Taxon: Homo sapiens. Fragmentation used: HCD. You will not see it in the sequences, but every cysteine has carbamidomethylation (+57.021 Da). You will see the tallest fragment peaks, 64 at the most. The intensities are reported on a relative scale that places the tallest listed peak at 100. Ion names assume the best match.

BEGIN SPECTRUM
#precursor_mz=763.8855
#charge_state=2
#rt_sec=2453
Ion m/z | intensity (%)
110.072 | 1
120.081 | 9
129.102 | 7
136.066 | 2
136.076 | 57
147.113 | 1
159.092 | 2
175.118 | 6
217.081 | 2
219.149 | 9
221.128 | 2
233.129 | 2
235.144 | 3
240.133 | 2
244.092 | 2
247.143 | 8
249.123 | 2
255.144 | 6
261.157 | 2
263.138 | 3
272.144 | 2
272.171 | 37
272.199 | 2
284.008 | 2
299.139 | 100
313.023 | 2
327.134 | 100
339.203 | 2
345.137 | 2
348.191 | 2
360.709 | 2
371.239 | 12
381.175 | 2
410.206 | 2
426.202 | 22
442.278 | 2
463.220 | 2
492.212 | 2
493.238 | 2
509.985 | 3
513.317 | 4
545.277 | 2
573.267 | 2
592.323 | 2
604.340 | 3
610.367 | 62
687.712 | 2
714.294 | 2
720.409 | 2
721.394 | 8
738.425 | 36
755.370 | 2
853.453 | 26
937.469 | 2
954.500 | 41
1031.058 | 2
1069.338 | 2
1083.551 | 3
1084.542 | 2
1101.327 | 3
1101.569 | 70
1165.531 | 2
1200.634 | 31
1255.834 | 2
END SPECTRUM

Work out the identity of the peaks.
y1 +R = 175.118 | y2 +P = 272.171 | y3 +V = 371.239 | y4 +A = 442.278 | y5 +A = 513.317 | y6 +P = 610.367 | y7 +Q = 738.425 | y8 +D = 853.453 | y9 +T = 954.500 | y10 +F = 1101.569 | y11 +V = 1200.634 | b2 +YY = 327.134 | b3 +V = 426.202 | b4 +F = 573.267 | y2-NH3 = 255.144 | y7-NH3 = 721.394 | y9-NH3 = 937.469 | y10-H2O = 1083.551 | y10-NH3 = 1084.542 | a2 = 299.139 | a4 = 545.277 | parent-NH3++ = 755.370 | int. TD = 217.081 | int. VF-CO = 219.149 | int. FT-CO = 221.128 | int. YV-CO = 235.144 | int. PAA = 240.133 | int. DQ = 244.092 | int. VF = 247.143 | int. FT = 249.123 | int. YV = 263.138 | int. PAAV = 339.203 | int. TDQ = 345.137 | int. VFT = 348.191 | int. YVF = 410.206 | int. VFTD = 463.220 | int. FTDQ = 492.212 | Imm-F = 120.081 | Imm-Y = 136.076

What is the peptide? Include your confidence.
YYVFTDQPAAVPR
Chance of being right: 99%

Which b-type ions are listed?
b2, b3 and b4.

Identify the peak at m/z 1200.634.
m/z 1200.634 = y11; the last 11 residues (VFTDQPAAVPR), charge 1+.

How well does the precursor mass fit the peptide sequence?
The calculated m/z equals 763.8855; accordingly, the error equals -0.1 ppm.